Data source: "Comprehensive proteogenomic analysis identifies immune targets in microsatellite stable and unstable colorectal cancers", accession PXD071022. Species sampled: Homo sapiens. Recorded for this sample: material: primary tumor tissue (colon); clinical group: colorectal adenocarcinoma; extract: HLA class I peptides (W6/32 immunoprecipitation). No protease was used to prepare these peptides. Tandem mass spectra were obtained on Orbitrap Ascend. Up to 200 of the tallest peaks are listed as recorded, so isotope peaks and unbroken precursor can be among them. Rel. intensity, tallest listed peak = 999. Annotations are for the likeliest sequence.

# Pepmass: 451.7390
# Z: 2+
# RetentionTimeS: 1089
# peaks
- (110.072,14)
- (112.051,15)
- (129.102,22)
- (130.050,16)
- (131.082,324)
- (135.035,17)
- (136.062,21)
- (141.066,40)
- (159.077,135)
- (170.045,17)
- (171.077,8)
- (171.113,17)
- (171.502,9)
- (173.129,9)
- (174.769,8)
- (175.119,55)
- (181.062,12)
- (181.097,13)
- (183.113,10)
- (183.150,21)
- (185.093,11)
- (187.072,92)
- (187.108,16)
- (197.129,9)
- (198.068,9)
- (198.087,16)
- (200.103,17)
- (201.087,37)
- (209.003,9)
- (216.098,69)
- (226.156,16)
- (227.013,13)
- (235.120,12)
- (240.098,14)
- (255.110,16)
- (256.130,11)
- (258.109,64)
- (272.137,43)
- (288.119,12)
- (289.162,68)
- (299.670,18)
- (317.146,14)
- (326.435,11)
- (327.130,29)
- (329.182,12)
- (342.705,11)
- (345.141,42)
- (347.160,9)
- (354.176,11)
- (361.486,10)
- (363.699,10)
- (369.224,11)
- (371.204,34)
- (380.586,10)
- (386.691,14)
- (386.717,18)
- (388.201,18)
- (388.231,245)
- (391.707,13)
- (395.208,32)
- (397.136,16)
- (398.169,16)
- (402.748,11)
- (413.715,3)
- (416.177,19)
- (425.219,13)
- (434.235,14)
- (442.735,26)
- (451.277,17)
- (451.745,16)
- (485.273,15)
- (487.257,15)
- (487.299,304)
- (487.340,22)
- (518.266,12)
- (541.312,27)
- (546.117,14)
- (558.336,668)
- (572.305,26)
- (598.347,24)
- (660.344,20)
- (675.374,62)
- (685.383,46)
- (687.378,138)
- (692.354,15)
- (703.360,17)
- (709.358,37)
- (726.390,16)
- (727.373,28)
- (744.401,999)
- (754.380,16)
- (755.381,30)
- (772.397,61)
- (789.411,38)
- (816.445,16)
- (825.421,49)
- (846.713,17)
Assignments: 175.119 [y1+ +R] | 289.162 [y2+ +N] | 388.231 [y3+ +V] | 487.299 [y4+ +V] | 558.336 [y5+ +A] | 687.378 [y6+ +E] | 744.401 [y7+ +G] | 159.077 [b2+ +SA] | 216.098 [b3+ +G] | 345.141 [b4+ +E] | 416.177 [b5+ +A] | 272.137 [y2-NH3+] | 371.204 [y3-NH3+] | 541.312 [y5-NH3+] | 726.390 [y7-H2O+] | 727.373 [y7-NH3+] | 363.699 [y7-H2O++] | 141.066 [b2-H2O+] | 198.087 [b3-H2O+] | 327.130 [b4-H2O+] | 398.169 [b5-H2O+] | 131.082 [a2+] | 317.146 [a4+] | 442.735 [precursor-H2O++] | 171.113 [int. AV] | 187.072 [int. GE] | 201.087 [int. EA] | 240.098 [int. AGE-H2O] | 258.109 [int. AGE]
Proposed peptide: SAGEAVVNR, confident
Modified residues: none
Molecular formula: C36H63N13O14
Theoretical neutral mass: 901.4617 Da
Precursor error: +1.9 ppm
Explained intensity: 75%
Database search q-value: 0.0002
Protein: Proteasome subunit beta type-9 (PSMB9, P28065)
Protein's organism: Homo sapiens
Precursor neutral mass: 901.463 Da